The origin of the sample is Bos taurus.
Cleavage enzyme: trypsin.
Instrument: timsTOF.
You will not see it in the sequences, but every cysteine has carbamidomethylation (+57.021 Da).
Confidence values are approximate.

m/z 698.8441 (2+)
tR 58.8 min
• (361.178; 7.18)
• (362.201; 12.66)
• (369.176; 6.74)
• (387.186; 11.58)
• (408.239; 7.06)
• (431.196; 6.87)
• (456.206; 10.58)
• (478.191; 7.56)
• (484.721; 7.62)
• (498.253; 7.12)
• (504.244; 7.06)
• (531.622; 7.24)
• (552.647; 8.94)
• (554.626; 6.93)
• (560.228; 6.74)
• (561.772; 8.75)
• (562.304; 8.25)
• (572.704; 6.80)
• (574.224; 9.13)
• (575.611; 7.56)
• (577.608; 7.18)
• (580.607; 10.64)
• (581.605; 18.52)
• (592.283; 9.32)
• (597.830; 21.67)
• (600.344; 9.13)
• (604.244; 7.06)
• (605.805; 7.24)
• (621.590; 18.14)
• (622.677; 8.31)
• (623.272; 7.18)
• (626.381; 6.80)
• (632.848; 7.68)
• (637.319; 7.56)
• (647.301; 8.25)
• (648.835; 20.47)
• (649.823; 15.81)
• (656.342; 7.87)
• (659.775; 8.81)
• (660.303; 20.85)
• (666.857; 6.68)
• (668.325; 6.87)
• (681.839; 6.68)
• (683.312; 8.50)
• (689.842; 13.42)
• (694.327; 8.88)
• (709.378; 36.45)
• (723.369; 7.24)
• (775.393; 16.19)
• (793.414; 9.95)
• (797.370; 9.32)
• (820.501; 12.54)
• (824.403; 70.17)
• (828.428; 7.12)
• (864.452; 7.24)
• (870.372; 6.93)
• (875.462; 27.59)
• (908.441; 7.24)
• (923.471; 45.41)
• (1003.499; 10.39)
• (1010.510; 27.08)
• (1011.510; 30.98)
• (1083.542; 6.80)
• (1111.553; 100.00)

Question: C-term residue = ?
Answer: The residue is lysine (K).

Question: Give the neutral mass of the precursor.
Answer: Neutral mass: 1395.674 Da; formula: (m/z − 1.00728) × 2.

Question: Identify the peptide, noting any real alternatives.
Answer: DAVTSVDFSLNTK - 0.99

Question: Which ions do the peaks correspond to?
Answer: 362.201 y3 | 562.304 y5 | 709.378 y6 | 824.403 y7 | 923.471 y8 | 1010.510 y9 | 1111.553 y10 | 605.805 y11++ | 387.186 b4 | 369.176 b4-H2O | 456.206 b5-H2O | 689.842 prec-H2O++ | 1011.510 y9 13C

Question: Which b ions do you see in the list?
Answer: b4.

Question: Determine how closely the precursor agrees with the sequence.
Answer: Theory gives m/z 698.8514; the error is then -10.4 ppm.